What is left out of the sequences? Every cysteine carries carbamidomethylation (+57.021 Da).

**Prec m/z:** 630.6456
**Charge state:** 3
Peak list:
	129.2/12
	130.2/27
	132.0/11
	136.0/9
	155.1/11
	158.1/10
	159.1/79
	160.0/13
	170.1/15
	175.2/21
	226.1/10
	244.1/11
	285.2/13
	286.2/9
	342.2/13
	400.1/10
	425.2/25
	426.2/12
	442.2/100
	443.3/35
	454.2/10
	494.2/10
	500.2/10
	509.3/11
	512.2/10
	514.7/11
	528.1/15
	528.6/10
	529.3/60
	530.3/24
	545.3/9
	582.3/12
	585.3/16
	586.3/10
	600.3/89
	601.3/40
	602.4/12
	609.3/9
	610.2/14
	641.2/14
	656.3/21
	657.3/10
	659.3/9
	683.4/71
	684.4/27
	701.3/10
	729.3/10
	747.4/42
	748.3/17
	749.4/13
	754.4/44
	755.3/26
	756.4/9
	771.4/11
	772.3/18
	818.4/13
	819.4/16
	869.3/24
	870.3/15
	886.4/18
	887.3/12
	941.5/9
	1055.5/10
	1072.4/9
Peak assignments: 175.2 y1, 442.2 y4, 529.3 y5, 600.3 y6, 747.4 y7, 818.4 y8, 545.3 b4, 771.4 b6, 886.4 b7, 1072.4 b8, 158.1 y1-NH3, 425.2 y4-NH3, 582.3 y6-H2O, 729.3 y7-H2O, 641.2 b5-NH3, 754.4 b6-NH3, 869.3 b7-NH3, 159.1 imm W, 443.3 y4 13C, 530.3 y5 13C, 601.3 y6 13C, 748.3 y7 13C, 755.3 b6-NH3 13C, 870.3 b7-NH3 13C, 887.3 b7 13C
Shortlist: {"WDDKLLDWAM[Oxidation]ASPGLR": "almost certain"}
Mass error: +0.4 ppm
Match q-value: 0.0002
Protein: L-glutamate gamma-semialdehyde dehydrogenase (Tery_3446, Q10YY5)
Position in protein: 42-57
Neutral mass: 1888.915 Da

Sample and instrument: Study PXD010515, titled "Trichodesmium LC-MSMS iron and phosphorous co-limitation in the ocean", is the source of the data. This one is from Trichodesmium erythraeum IMS101. Conditions of this sample: strain: IMS101. Enzyme: trypsin. Instrument used: Orbitrap Fusion. Low-resolution MS/MS; allow 0.5 m/z on fragment masses.